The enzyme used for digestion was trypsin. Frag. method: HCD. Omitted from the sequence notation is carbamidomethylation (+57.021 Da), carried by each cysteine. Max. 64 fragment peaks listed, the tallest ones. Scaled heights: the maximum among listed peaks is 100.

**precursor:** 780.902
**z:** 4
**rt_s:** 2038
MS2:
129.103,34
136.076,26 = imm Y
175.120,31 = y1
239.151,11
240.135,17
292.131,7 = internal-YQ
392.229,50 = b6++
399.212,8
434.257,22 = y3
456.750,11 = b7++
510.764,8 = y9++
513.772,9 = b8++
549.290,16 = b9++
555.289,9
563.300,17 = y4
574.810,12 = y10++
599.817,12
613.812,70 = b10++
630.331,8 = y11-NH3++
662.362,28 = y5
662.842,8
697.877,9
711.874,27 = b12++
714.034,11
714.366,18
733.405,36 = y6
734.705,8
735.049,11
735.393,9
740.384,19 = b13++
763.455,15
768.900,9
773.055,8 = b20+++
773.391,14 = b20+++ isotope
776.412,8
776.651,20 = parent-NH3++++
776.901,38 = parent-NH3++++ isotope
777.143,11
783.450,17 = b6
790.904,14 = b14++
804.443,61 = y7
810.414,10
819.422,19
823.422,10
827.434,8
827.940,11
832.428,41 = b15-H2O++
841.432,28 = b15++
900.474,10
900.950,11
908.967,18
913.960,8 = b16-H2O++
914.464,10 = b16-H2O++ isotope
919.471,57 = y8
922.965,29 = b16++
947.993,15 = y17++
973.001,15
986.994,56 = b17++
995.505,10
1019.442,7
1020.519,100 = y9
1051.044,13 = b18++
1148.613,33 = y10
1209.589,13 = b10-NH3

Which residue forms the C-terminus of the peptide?
Arginine (R).

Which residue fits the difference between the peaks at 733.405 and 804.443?
A gap of 71.038 fits alanine (A), residue mass 71.037.

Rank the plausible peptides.
LRLREDENAEPVGTTYQKTDAAVEMKR, very high, 99%

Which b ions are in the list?
b6, b7, b8, b9, b10, b12, b13, b14, b15, b16, b17, b18 and b20.

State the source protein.
Drebrin (DBN1, Q16643), residues 148 to 174.

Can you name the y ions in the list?
y1, y3, y4, y5, y6, y7, y8, y9, y10 and y17.